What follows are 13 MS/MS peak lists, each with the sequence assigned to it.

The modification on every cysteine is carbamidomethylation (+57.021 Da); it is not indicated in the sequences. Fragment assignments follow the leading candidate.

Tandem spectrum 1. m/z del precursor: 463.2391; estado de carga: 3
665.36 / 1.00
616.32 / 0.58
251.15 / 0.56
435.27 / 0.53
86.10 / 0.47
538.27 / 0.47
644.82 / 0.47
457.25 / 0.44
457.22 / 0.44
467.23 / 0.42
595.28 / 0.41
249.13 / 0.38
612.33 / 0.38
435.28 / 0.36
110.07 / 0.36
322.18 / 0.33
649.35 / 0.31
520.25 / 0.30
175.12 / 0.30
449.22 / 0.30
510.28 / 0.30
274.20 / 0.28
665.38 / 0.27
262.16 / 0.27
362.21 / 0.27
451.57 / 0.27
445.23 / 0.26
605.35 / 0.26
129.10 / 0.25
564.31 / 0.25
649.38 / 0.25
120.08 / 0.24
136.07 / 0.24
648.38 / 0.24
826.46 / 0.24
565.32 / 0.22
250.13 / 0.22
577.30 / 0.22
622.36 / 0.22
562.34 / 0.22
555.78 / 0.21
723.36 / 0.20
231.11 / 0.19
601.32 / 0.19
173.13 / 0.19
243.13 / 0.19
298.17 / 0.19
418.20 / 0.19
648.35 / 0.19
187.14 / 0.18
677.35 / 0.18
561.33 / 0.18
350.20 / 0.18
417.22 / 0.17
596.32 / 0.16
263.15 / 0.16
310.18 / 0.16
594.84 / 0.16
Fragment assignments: 86.10 is Imm-L/I, 110.07 is Imm-H, 120.08 is Imm-F, 175.12 is y1, 251.15 is b2, 322.18 is y2, 417.22 is y7-NH3 2+, 435.27 is y3, 449.22 is b4-H2O, 457.22 is precursor-H2O 3+, 467.23 is b4, 520.25 is b5-H2O, 538.27 is b5, 564.31 is y4, 595.28 is b6, 648.35 is y5-NH3, 665.36 is y5, 723.36 is b7
Proposed peptide: HLESAGQTEIFR
Assignment confidence: 99%
Formula: C60H94N18O20 | Calculated monoisotopic mass: 1386.6892 Da | Mass error: +4.5 ppm | Share of listed intensity explained: 41% | Protein: Spermatogenesis-defective protein 39 homolog (VIPAS39, Q9H9C1) | Residues: 309-320 | Taxon: Homo sapiens

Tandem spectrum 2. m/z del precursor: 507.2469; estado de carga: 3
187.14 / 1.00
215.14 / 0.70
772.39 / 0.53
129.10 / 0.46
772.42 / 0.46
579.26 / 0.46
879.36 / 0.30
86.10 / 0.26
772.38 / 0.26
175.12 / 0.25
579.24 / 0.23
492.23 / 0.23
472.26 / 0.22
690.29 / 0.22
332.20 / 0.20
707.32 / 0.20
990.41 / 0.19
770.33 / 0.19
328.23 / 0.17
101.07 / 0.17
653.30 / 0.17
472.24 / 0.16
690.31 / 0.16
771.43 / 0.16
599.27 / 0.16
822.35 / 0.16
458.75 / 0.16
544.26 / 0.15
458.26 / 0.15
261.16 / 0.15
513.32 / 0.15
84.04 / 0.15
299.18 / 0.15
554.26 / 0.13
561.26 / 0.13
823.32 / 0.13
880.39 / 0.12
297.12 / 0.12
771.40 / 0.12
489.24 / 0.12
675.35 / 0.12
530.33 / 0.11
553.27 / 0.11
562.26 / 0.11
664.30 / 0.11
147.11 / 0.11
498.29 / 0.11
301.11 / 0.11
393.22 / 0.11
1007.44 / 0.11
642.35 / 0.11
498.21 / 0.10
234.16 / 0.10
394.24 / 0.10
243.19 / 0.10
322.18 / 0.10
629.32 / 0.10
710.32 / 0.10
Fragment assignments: 86.10 is Imm-L/I, 101.07 is Imm-Q, 147.11 is y1, 187.14 is a2, 215.14 is b2, 261.16 is y2, 328.23 is b3, 332.20 is y3, 492.23 is y4, 513.32 is b5, 579.26 is y5, 653.30 is y12 2+, 690.29 is y6-NH3, 707.32 is y6, 822.35 is y7, 879.36 is y8, 990.41 is y9-NH3, 1007.44 is y9
Proposed peptide: TIIGQQGDQSCANK
Assignment confidence: 99%
Formula: C60H102N20O24S | Calculated monoisotopic mass: 1518.7097 Da | Mass error: +6.1 ppm | Share of listed intensity explained: 43% | Protein: Replication factor C subunit 1 (RFC1, P35251) | Residues: 597-610 | Taxon: Homo sapiens

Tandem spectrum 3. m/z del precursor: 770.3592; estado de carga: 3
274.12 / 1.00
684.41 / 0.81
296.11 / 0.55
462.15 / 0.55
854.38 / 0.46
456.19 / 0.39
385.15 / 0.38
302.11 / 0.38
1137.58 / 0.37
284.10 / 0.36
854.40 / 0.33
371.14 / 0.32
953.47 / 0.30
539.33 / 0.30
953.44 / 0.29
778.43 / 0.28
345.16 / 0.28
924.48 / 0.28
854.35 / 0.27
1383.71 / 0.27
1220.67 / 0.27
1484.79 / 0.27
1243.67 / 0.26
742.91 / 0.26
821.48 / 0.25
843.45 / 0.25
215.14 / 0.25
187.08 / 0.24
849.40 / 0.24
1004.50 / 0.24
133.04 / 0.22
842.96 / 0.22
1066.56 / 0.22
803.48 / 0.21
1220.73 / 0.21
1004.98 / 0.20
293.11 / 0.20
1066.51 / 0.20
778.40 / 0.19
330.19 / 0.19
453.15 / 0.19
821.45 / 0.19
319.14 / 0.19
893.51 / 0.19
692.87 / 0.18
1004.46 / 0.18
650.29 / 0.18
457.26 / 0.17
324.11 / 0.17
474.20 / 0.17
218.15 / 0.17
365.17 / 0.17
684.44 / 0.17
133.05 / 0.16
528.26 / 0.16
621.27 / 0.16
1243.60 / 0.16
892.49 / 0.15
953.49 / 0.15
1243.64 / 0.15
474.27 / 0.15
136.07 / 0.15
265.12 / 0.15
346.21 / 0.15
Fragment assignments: 218.15 is y2, 274.12 is a2, 284.10 is b2-H2O, 302.11 is b2, 346.21 is y3, 462.15 is b3, 474.27 is y4, 684.41 is y6, 742.91 is y13 2+, 778.43 is y14 2+, 821.45 is y7, 892.49 is y8, 924.48 is y16 2+, 1004.50 is y17 2+, 1220.67 is y11, 1484.79 is y13
Proposed peptide: DWCYEATYSQLAHPIQQAK
Assignment confidence: 99%
Formula: C103H149N27O32S | Calculated monoisotopic mass: 2308.0583 Da | Mass error: -1.1 ppm | Share of listed intensity explained: 33% | Protein: Mitochondrial import inner membrane translocase subunit TIM44 (TIMM44, O43615) | Residues: 341-359 | Taxon: Homo sapiens

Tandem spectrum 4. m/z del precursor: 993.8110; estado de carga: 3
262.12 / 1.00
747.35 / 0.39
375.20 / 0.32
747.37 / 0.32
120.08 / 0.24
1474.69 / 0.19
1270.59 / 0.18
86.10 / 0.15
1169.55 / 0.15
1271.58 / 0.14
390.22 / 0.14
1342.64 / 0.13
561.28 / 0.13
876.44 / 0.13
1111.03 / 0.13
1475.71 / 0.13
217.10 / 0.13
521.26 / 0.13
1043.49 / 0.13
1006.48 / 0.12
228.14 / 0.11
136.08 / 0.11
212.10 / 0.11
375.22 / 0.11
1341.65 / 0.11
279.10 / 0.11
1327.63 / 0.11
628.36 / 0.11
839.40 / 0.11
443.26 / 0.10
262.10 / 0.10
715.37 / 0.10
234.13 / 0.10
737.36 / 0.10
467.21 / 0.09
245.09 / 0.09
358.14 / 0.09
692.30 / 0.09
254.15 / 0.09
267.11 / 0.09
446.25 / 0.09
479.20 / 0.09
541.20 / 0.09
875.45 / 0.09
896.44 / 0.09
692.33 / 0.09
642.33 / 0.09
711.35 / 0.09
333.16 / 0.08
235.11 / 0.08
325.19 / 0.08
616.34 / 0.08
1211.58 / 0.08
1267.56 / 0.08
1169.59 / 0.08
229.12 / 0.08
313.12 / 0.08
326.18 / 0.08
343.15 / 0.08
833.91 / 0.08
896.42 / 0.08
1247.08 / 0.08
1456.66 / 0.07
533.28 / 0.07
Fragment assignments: 86.10 is Imm-L/I, 120.08 is Imm-F, 234.13 is a2, 245.09 is b2-NH3, 262.12 is b2, 325.19 is int PNL, 358.14 is int PEM, 375.20 is b3, 390.22 is y3, 521.26 is y4, 747.35 is y6, 875.45 is y7, 1006.48 is y8, 1111.03 is y18 2+, 1169.55 is y9, 1270.59 is y10, 1341.65 is y11
Proposed peptide: FNIIASLYDYNPNLATYMKPEMWGK
Assignment confidence: 90%
Formula: C139H203N31O38S2 | Calculated monoisotopic mass: 2978.4347 Da | Mass error: -7.9 ppm | Share of listed intensity explained: 42%

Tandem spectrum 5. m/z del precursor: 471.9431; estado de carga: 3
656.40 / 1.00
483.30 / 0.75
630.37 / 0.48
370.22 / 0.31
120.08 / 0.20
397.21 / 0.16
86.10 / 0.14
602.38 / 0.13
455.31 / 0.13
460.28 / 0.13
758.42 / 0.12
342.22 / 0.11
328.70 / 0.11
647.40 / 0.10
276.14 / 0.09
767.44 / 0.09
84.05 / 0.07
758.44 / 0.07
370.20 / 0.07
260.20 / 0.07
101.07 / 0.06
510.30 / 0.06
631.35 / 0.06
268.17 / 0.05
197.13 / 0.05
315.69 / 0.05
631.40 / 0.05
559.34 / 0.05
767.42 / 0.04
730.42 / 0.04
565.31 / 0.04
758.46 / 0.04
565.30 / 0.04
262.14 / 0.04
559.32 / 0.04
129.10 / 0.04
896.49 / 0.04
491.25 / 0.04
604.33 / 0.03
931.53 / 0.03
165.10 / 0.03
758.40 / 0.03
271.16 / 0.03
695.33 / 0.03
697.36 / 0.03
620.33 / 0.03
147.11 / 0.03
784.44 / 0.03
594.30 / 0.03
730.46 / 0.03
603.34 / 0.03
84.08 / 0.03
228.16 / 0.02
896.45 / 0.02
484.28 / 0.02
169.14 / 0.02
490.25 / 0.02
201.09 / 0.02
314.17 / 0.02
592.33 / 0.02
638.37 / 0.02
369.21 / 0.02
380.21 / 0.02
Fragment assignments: 84.05 is Imm-E-H2O, 84.08 is Imm-K-NH3, 86.10 is Imm-L/I, 101.07 is Imm-Q, 120.08 is Imm-F, 129.10 is y1-H2O, 147.11 is y1, 197.13 is int PV, 260.20 is y2, 268.17 is int PVA, 271.16 is b2, 314.17 is int AEL, 315.69 is b5 2+, 328.70 is y6 2+, 342.22 is a3, 370.22 is b3, 397.21 is int PVAE, 455.31 is a4, 460.28 is y4, 483.30 is b4, 510.30 is int PVAEL, 559.34 is y5, 602.38 is a5, 630.37 is b5, 656.40 is y6, 758.44 is b6, 767.44 is y7-NH3, 784.44 is y7, 931.53 is y8
Proposed peptide: RNVIFQPVAELK
Assignment confidence: 99%
Formula: C65H108N18O17 | Calculated monoisotopic mass: 1412.8140 Da | Mass error: -4.6 ppm | Share of listed intensity explained: 77% | Protein: ATP-dependent 6-phosphofructokinase, platelet type (PFKP, Q01813) | Residues: 725-736 | Taxon: Homo sapiens

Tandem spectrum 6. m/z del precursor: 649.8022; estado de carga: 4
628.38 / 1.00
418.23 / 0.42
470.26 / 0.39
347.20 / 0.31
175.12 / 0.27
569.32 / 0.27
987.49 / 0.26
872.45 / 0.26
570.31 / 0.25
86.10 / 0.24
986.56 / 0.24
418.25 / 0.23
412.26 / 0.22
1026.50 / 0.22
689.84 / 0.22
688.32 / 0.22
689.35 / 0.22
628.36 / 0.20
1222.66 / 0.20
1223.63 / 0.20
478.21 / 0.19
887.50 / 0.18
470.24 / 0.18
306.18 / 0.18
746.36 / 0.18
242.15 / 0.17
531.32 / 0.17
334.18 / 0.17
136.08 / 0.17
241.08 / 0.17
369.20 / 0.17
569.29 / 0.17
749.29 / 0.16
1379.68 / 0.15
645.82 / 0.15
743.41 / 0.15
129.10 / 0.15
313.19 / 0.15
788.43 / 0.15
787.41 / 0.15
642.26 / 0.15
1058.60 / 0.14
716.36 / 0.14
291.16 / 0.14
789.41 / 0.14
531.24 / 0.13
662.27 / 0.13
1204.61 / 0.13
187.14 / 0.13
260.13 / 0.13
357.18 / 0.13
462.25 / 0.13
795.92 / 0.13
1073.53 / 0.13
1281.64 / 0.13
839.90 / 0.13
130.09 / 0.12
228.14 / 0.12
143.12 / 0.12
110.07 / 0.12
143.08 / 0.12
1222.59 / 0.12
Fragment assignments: 175.12 is y1, 306.18 is y6-NH3 2+, 347.20 is y3, 531.24 is b5, 531.32 is y5, 628.38 is y6, 642.26 is b6-H2O, 743.41 is y7, 872.45 is y8, 987.49 is y9
Proposed peptide: SSVQEECVSTISSSKDEDPLAATR
Assignment confidence: 90%
Formula: C104H174N30O45S | Calculated monoisotopic mass: 2595.1970 Da | Mass error: -6.7 ppm | Share of listed intensity explained: 24% | Protein: tRNA methyltransferase 10 homolog C (TRMT10C, Q7L0Y3) | Residues: 72-95 | Taxon: Homo sapiens

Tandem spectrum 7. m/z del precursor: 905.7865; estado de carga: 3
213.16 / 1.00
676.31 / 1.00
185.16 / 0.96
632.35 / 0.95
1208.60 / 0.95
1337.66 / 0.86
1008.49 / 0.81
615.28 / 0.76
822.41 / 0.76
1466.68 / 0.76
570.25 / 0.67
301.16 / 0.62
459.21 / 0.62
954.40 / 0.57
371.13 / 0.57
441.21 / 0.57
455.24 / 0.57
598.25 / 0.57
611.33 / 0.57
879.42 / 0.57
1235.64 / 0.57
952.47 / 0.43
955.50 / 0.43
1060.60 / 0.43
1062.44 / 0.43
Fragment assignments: 213.16 is b2, 459.21 is int LSEE, 822.41 is y6, 1008.49 is y8, 1208.60 is y10, 1337.66 is y11, 1466.68 is y12
Proposed peptide: IVFDILANYLSEESLADYEHFVK
Assignment confidence: 90%
Formula: C127H187N27O39 | Calculated monoisotopic mass: 2714.3479 Da | Mass error: -3.8 ppm | Share of listed intensity explained: 34% | Protein: Protein Shroom2 (SHROOM2, Q13796) | Residues: 1558-1580 | Taxon: Homo sapiens

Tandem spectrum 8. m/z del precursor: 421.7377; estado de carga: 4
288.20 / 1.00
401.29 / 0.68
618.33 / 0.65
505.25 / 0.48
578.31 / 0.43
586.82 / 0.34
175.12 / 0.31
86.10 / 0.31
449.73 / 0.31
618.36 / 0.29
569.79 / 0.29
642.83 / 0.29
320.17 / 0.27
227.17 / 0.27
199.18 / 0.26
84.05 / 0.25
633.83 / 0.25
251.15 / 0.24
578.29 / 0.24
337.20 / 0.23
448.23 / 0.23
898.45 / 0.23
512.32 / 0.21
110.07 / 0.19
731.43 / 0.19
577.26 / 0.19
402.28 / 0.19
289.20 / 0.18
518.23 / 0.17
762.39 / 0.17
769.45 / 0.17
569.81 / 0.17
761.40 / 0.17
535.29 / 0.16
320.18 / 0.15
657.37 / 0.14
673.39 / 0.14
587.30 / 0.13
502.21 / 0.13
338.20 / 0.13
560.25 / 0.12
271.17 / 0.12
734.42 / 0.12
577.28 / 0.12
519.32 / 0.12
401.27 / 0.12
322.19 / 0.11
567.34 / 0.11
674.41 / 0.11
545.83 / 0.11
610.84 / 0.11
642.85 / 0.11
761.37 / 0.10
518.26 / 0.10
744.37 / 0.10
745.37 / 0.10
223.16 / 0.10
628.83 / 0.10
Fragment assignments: 84.05 is Imm-E-H2O, 86.10 is Imm-L/I, 110.07 is Imm-H, 175.12 is y1, 251.15 is int LH, 271.17 is y2-NH3, 288.20 is y2, 320.17 is b2, 337.20 is y6 2+, 401.29 is y3, 448.23 is b3, 449.73 is b7 2+, 512.32 is y4-NH3, 560.25 is b4-NH3, 569.79 is b10-NH3 2+, 577.28 is b4, 578.31 is b10 2+, 673.39 is y6, 744.37 is b6-NH3, 761.40 is b6, 769.45 is y7-NH3, 898.45 is b7
Proposed peptide: RYQEALHLGSQLLR
Assignment confidence: 99%
Formula: C74H122N24O21 | Calculated monoisotopic mass: 1682.9216 Da | Mass error: +0.0 ppm | Share of listed intensity explained: 48% | Protein: 26S proteasome non-ATPase regulatory subunit 11 (PSMD11, O00231) | Residues: 142-155 | Taxon: Homo sapiens

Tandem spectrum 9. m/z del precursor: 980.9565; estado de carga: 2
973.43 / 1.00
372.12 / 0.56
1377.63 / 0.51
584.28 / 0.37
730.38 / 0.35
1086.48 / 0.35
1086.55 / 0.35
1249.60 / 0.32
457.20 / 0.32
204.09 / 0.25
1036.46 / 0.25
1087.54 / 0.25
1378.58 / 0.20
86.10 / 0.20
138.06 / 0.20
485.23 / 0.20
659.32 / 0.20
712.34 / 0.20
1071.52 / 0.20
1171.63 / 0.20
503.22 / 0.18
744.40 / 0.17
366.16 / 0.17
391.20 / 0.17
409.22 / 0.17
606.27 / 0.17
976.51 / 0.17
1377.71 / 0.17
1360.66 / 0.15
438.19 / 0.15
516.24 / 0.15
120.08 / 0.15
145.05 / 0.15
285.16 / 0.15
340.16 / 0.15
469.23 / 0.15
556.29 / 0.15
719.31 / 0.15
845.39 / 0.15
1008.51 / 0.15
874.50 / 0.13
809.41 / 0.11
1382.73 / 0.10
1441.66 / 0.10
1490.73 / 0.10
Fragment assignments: 86.10 is Imm-L/I, 120.08 is Imm-F, 372.12 is b3, 391.20 is int VQY, 409.22 is y3, 556.29 is a5, 584.28 is b5, 659.32 is y5, 712.34 is b6, 845.39 is y7, 973.43 is y8, 1249.60 is y10, 1377.63 is y11
Proposed peptide: (-17.03)-QEMLVQYLQDAYSFSR
Assignment confidence: 90%
Formula: C88H129N21O28S | Calculated monoisotopic mass: 1959.9037 Da | Mass error: -2.7 ppm | Share of listed intensity explained: 41% | Protein: Condensin complex subunit 1 (NCAPD2, Q15021) | Residues: 617-632 | Taxon: Homo sapiens

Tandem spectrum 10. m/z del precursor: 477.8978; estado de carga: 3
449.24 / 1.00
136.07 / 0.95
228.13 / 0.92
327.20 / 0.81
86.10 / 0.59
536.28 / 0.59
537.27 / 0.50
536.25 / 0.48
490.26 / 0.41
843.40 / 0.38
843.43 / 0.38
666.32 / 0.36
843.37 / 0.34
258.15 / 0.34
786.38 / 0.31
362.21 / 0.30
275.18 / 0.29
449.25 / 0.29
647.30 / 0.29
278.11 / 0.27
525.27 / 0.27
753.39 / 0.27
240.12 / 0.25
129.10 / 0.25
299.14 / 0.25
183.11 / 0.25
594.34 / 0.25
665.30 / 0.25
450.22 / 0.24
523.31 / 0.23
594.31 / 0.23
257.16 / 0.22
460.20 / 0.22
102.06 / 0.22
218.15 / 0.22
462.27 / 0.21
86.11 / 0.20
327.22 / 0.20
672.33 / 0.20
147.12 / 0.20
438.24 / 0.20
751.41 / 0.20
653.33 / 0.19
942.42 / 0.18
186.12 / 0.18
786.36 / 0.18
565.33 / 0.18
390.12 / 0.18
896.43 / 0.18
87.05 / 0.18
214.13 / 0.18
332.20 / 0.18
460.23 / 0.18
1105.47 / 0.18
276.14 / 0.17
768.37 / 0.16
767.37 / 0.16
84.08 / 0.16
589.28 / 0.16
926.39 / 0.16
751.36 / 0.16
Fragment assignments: 86.10 is Imm-L/I, 102.06 is Imm-E, 129.10 is y1-H2O, 136.07 is Imm-Y, 147.12 is y1, 228.13 is b2, 258.15 is y2-NH3, 275.18 is y2, 327.20 is b3, 362.21 is y3, 449.24 is y4, 462.27 is a4, 490.26 is b4, 647.30 is y6-H2O, 653.33 is b5, 665.30 is y6, 767.37 is b6, 768.37 is b6 iso1, 896.43 is b7, 942.42 is y8, 1105.47 is y9
Proposed peptide: INVYYNESSSQK
Assignment confidence: 99%
Formula: C62H94N16O23 | Calculated monoisotopic mass: 1430.6678 Da | Mass error: +2.6 ppm | Share of listed intensity explained: 45% | Protein: Tubulin beta-6 chain (TUBB6, Q9BUF5) | Residues: 47-58 | Taxon: Homo sapiens

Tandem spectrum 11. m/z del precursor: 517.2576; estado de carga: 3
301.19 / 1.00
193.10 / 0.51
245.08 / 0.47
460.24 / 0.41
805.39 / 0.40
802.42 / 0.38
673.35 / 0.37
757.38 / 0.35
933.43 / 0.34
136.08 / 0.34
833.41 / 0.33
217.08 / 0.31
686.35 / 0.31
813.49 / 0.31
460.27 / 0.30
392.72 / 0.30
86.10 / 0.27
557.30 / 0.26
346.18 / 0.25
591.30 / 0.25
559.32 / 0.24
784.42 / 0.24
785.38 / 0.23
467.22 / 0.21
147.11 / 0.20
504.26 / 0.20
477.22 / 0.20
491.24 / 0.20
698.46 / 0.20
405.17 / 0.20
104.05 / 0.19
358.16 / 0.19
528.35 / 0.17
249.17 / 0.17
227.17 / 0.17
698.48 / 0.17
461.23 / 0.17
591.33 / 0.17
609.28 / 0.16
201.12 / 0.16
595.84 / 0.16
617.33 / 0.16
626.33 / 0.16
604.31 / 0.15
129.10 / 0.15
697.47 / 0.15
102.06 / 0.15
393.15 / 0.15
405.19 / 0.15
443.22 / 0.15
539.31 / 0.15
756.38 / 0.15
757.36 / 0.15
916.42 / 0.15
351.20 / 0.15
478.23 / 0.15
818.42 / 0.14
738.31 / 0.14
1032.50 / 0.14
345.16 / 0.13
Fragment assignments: 86.10 is Imm-L/I, 104.05 is Imm-M, 147.11 is y1, 201.12 is b2, 443.22 is y4-NH3, 460.24 is y4, 467.22 is y8 2+, 559.32 is y5, 617.33 is b6, 673.35 is y6, 785.38 is y7-NH3, 916.42 is y8-NH3, 933.43 is y8, 1032.50 is y9
Proposed peptide: ISSMVVMENVGQQK
Assignment confidence: 90%
Formula: C64H112N18O22S2 | Calculated monoisotopic mass: 1548.7640 Da | Mass error: -8.4 ppm | Share of listed intensity explained: 23% | Protein: ATP-dependent DNA helicase Q1 (RECQL, P46063) | Residues: 426-439 | Taxon: Homo sapiens

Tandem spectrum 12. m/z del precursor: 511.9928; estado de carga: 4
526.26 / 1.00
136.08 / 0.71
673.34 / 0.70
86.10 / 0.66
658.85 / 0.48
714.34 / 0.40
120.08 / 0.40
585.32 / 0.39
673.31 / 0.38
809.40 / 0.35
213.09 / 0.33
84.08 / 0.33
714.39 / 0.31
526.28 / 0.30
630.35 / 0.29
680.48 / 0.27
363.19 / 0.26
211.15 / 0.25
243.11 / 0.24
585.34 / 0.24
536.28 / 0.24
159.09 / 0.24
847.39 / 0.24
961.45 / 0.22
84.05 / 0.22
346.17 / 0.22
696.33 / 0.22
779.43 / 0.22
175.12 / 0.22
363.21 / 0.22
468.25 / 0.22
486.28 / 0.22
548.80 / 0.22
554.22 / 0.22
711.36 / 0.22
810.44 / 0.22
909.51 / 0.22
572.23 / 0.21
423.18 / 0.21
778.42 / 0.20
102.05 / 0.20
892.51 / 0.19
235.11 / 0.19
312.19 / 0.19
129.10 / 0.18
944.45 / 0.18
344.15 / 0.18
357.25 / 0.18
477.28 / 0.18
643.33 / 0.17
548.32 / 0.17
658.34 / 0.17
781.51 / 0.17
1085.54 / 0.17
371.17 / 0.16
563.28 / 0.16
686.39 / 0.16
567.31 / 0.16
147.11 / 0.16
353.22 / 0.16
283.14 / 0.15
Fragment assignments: 84.08 is Imm-K-NH3, 86.10 is Imm-L/I, 120.08 is Imm-F, 136.08 is Imm-Y, 175.12 is y1, 346.17 is y3-NH3, 526.26 is y4, 567.31 is b5-H2O, 585.32 is b5, 847.39 is y7, 961.45 is y8
Proposed peptide: KLDVEEPDSANSSFYSTR
Assignment confidence: 90%
Formula: C87H133N23O34 | Calculated monoisotopic mass: 2043.9385 Da | Mass error: +1.7 ppm | Share of listed intensity explained: 28% | Protein: Nuclear mitotic apparatus protein 1 (NUMA1, Q14980) | Residues: 1822-1839 | Taxon: Homo sapiens

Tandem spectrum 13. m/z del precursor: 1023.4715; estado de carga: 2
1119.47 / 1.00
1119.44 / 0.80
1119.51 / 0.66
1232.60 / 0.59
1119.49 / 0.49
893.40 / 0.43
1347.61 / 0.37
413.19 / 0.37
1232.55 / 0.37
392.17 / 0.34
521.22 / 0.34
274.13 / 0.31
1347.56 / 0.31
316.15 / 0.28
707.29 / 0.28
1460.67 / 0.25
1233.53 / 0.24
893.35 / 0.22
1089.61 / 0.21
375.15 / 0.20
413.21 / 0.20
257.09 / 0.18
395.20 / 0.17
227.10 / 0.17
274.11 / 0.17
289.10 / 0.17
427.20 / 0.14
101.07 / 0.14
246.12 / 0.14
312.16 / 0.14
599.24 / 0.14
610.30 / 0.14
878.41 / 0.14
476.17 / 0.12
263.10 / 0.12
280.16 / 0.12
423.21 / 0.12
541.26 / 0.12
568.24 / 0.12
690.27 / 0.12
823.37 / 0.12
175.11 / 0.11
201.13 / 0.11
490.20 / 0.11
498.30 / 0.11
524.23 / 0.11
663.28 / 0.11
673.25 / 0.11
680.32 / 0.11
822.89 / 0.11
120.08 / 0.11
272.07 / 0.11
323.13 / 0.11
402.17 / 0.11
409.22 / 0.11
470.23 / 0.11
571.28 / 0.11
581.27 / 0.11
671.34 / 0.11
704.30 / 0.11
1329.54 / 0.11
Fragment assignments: 101.07 is Imm-Q, 246.12 is a2, 316.15 is int SLD, 375.15 is y3-NH3, 392.17 is y3, 521.22 is y4, 690.27 is y5-NH3, 707.29 is y5, 1119.47 is y8, 1232.55 is y9, 1347.56 is y10, 1460.67 is y11
Proposed peptide: LCQPSLDLPEWWECGR
Assignment confidence: 90%
Formula: C90H132N24O27S2 | Calculated monoisotopic mass: 2044.9135 Da | Mass error: +7.3 ppm | Share of listed intensity explained: 28% | Protein: Chromodomain-helicase-DNA-binding protein 7 (CHD7, Q9P2D1) | Residues: 2080-2095 | Taxon: Homo sapiens

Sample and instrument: The sample was prepared from Homo sapiens. Proteolysis: trypsin. Data were collected on TripleTOF 5600.